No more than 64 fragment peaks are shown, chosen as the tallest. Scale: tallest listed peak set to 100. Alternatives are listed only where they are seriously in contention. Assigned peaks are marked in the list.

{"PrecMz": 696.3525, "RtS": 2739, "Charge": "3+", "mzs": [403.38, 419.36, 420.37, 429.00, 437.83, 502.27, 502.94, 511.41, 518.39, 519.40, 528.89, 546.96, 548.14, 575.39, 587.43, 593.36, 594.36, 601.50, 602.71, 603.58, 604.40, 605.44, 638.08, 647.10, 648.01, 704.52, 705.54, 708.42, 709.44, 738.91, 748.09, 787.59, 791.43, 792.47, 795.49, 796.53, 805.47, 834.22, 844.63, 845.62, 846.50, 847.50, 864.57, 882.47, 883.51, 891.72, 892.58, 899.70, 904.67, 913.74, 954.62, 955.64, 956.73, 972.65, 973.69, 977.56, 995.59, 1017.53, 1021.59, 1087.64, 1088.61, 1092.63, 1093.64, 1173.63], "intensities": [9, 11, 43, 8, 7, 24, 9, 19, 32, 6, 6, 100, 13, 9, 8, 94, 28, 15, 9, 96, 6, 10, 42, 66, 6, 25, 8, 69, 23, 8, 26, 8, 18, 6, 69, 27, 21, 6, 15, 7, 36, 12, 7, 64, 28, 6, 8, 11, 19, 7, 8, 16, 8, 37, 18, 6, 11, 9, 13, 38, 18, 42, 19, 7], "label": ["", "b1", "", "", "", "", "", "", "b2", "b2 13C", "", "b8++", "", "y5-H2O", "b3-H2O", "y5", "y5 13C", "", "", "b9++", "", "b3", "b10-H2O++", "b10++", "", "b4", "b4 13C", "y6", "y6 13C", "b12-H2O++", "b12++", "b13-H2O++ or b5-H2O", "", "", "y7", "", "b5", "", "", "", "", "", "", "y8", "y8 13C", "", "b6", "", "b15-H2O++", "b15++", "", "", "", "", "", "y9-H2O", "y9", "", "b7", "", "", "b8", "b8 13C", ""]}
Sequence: [iTRAQ8plex]-NVSVTSEALSSDPSFSR
Confidence: 0.99
Next best: -
Modifications: an iTRAQ 8-plex tag on the N-terminus | Molecular formula: C81[13C]7H143N24[15N]O33 | Calculated mass: 2086.0485 Da | Bond coverage: 13 of 16 | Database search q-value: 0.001 | Measured neutral mass: 2086.036 Da | Residues the ladder does not order: P13-F15, S16-R17

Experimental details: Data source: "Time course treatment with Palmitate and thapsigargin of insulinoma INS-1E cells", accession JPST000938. The sample was sourced from Rattus rattus. Proteins were proteolysed with trypsin. Fragment spectra were generated by CID and measured on LTQ Orbitrap Velos. Fragment m/z values are accurate only to about 0.5.